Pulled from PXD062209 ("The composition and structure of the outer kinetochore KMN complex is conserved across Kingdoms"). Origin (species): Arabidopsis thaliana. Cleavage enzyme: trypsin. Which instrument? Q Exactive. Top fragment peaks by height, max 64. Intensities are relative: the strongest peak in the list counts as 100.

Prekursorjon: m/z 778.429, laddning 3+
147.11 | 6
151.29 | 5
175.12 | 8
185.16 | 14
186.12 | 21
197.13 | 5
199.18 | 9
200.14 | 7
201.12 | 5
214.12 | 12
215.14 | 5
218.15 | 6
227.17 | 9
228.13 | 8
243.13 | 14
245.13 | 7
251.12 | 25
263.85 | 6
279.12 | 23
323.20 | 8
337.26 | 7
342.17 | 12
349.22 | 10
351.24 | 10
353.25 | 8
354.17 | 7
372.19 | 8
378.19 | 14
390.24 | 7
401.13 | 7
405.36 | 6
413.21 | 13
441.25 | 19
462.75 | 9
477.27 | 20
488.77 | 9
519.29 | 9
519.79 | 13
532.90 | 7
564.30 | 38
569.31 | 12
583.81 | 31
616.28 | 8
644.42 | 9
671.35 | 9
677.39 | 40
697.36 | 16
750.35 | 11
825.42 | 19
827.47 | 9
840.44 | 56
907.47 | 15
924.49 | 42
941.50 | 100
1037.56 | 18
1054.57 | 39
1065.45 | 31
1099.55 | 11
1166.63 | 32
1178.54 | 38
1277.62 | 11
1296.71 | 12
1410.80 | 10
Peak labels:
* 147.11 = y_1
* 186.12 = a_2
* 199.18 = int. II-CO
* 201.12 = y_2-NH3
* 214.12 = b_2
* 218.15 = y_2
* 227.17 = int. II
* 228.13 = int. VQ
* 243.13 = int. IE
* 342.17 = b_3
* 390.24 = y_4
* 441.25 = b_4
* 477.27 = y_5
* 564.30 = y_6
* 569.31 = b_5
* 677.39 = y_7
* 697.36 = b_6
* 825.42 = b_7
* 840.44 = y_8
* 907.47 = b_8-NH3
* 924.49 = b_8
* 941.50 = y_9
* 1037.56 = b_9
* 1054.57 = y_10
* 1166.63 = b_10
* 1296.71 = y_12
Leading candidate: NVQVQQQVIEIITYISSTAAK
ID confidence: almost certain, 99%
Alternatives: none in contention
Elemental formula: C103H173N27O34
Explained intensity: 58%
Bond coverage: 18 of 20
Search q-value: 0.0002
Measured neutral mass: 2332.265 Da
Stretches of unproven order: N1-V2, T18-A19